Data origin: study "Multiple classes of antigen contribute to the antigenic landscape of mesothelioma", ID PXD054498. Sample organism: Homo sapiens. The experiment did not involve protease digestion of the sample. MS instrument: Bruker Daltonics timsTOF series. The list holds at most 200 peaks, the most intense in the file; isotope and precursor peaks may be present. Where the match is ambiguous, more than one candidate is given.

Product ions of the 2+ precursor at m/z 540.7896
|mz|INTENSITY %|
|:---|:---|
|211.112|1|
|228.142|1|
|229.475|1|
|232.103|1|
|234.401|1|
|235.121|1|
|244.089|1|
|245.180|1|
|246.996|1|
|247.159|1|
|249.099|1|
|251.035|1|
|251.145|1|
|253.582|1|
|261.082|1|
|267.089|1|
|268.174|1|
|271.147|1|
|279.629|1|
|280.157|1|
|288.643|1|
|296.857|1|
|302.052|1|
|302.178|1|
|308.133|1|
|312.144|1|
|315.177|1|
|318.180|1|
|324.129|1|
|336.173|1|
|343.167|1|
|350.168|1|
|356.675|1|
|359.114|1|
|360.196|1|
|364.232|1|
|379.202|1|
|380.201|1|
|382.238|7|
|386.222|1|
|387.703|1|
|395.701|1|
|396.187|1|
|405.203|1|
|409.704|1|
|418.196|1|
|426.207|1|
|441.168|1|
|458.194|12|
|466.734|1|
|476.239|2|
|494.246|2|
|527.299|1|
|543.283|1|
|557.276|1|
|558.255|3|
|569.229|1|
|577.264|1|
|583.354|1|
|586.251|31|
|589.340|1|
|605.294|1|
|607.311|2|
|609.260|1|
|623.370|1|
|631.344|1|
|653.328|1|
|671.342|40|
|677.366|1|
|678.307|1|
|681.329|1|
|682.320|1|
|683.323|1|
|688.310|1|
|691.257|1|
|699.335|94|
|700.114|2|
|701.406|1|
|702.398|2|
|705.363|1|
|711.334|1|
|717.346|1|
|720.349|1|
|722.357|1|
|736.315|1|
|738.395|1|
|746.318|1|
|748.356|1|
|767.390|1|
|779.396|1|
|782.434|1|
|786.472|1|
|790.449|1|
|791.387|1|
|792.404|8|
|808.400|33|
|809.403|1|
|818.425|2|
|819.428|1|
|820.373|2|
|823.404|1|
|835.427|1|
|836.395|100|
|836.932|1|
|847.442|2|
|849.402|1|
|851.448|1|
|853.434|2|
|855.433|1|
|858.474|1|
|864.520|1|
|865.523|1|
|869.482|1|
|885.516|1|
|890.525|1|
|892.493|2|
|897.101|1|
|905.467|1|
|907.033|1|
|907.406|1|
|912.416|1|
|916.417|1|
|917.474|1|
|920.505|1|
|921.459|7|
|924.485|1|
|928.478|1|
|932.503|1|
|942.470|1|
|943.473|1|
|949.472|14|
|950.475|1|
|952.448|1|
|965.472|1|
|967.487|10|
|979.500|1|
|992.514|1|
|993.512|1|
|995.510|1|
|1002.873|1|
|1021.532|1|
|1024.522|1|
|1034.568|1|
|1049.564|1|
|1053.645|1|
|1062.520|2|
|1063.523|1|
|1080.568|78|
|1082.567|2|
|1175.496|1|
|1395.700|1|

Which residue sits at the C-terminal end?
L/I, that is, leucine or isoleucine.

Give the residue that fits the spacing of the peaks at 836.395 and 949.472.
Here the gap is 113.077, a match for leucine or isoleucine (L/I) with its residue mass of 113.084.

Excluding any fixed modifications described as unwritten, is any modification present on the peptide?
Modifications to report: none.

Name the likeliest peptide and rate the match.
- ARDDQIHIL | very high

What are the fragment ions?
b7 836.395
b6 699.335
prec 1080.568
a6 671.342
a7 808.400
b5 586.251
b8 949.472
b4 458.194
y3 382.238
a5 558.255
y7 853.434
y5 623.370
b6-NH3 682.320
int. IH 251.145
y8-NH3 992.514
y2 245.180
b3 343.167
b4-NH3 441.168
b5-NH3 569.229
b6-NH3 iso1 683.323
a7 iso1 809.403
int. QIH 379.202
b6-H2O 681.329
y6 738.395
int. DDQ 359.114
b8-NH3++ 466.734
b6++ 350.168
y3-H2O 364.232
y7-H2O 835.427
b8 iso1 950.475
int. DQ 244.089
b2-NH3 211.112
a3 315.177
b2 228.142
y8-NH3 iso1 993.512